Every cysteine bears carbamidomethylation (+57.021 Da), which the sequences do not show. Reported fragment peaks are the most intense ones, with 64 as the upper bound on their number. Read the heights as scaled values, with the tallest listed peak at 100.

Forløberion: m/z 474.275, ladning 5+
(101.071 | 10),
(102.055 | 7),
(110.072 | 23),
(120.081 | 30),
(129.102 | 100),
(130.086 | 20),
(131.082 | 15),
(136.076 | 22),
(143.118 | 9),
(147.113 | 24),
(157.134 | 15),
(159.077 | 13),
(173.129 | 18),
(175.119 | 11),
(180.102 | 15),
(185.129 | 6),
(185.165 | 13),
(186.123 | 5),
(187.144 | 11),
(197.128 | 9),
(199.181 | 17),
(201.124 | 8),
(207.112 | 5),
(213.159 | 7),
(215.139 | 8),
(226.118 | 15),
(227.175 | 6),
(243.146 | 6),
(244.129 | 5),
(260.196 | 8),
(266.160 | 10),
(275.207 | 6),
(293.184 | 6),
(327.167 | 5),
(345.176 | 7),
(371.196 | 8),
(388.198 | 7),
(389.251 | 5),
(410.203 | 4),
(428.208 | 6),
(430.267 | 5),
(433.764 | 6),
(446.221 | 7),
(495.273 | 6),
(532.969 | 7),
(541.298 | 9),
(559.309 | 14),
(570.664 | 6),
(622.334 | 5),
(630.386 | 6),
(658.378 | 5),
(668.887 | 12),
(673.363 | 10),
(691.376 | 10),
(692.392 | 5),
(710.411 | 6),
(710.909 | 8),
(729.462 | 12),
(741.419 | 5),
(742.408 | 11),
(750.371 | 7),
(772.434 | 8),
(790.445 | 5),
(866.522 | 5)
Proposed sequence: TDKTLVLLM[Oxidation]GKEGVHGGLINKK [high]
Modifications: oxidation on M9 | Molecular formula: C104H183N29O31S | Calculated monoisotopic mass: 2366.3356 Da | Matched intensity: 45% | Bonds covered: 12 of 21 | Protein match: Profilin-1 (PFN1, P07737) | Location: 106-127 | Organism: Homo sapiens | Observed mass: 2366.339 Da | Residues the ladder does not order: T1-K3, G10-V14, G16-I19
Identified fragments:
- 147.113: y1
- 275.207: y2
- 389.251: y3
- 729.462: y7
- 866.522: y8
- 433.764: y8 2+
- 668.887: y13 2+
- 742.408: y14 2+
- 495.273: y14 3+
- 532.969: y15 3+
- 570.664: y16 3+
- 345.176: b3
- 446.221: b4
- 559.309: b5
- 658.378: b6
- 129.102: y1-H2O
- 130.086: y1-NH3
- 710.411: y14-CH4SO 2+
- 327.167: b3-H2O
- 541.298: b5-H2O
- 630.386: a6
- 102.055: immonium E
- 110.072: immonium H
- 710.909: y14-CH4SO 2+ iso1

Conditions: Sample organism: Homo sapiens. The sample: material: peripheral blood mononuclear cells; treatment: inflammatory stimulation; extract: cytoplasmic protein fraction; method: Q Exactive, shotgun LC-MS/MS. Digest: trypsin. MS2 fragmentation method: HCD.